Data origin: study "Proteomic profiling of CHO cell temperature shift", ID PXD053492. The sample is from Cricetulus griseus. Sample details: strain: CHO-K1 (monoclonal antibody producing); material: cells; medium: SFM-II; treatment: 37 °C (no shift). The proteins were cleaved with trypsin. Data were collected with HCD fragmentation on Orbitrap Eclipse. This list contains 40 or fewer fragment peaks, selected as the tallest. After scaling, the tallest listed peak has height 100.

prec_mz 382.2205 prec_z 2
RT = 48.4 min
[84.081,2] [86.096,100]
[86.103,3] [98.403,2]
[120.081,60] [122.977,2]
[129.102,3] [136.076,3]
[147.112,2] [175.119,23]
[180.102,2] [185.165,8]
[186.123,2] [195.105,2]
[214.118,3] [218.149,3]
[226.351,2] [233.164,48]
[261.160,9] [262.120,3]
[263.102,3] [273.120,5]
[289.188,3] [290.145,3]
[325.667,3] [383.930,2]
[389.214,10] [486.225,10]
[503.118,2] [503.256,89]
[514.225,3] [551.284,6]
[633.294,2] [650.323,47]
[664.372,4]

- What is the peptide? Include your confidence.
  VIDFAAK
Certainty: 98%

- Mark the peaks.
  L/I immonium at 86.096, F immonium at 120.081, a2 at 185.165, y5 at 551.284, y6 at 664.372, y2 at 218.149, y3 at 289.188, y1-H2O at 129.102, y1 at 147.112, K-NH3 immonium at 84.081